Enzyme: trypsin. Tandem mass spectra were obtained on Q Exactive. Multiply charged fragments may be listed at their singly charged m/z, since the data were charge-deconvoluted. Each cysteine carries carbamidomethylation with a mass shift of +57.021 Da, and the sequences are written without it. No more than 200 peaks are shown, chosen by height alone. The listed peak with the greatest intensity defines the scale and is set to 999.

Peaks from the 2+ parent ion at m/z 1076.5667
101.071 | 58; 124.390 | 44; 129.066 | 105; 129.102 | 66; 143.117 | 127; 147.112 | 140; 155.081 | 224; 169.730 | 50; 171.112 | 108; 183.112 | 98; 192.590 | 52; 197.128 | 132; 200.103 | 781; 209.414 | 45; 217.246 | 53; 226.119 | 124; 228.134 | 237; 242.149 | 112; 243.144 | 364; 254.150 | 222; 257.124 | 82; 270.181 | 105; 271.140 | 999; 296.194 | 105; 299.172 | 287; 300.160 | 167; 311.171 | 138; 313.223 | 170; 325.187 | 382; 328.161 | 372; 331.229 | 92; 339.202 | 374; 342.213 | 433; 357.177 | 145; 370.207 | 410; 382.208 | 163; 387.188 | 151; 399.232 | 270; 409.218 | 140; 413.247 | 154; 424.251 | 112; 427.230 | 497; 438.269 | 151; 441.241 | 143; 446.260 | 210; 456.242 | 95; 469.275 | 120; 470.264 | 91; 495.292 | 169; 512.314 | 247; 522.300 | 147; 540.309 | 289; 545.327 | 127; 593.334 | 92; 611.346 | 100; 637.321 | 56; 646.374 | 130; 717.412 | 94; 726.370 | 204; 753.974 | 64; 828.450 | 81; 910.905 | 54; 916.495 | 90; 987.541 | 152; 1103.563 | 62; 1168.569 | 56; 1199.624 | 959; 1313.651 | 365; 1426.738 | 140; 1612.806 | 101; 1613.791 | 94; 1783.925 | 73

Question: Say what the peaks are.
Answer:
- y1, 147.11
- y3, 331.23
- y4, 446.26
- y5, 545.33
- y6, 646.37
- y7, 717.41
- y9, 916.50
- y10, 987.54
- y12, 1199.62
- y13, 1313.65
- y14, 1426.74
- y16, 1612.81
- b2, 129.07
- b3, 200.10
- b4, 271.14
- b5, 370.21
- b6, 427.23
- b7, 540.31
- b8, 611.35
- b9, 726.37
- y1-H2O, 129.10
- y3-H2O, 313.22
- y8-NH3, 828.45
- b6-H2O, 409.22
- b7-H2O, 522.30
- b8-H2O, 593.33
- a2, 101.07
- a4, 243.14
- a5, 342.21
- a6, 399.23
- a7, 512.31
- int. AV-CO, 143.12
- int. AV, 171.11
- int. IN, 228.13
- int. AAV, 242.15
- int. VGI, 270.18
- int. GAAV, 299.17
- int. INP, 325.19
- int. GIAD, 357.18
- int. ATVD, 387.19

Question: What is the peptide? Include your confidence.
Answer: {"AGAAVGIADINPDAAQATVDAIK": "confident, 99%"}

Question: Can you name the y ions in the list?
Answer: y1, y3, y4, y5, y6, y7, y9, y10, y12, y13, y14 and y16.

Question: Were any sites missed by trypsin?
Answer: No.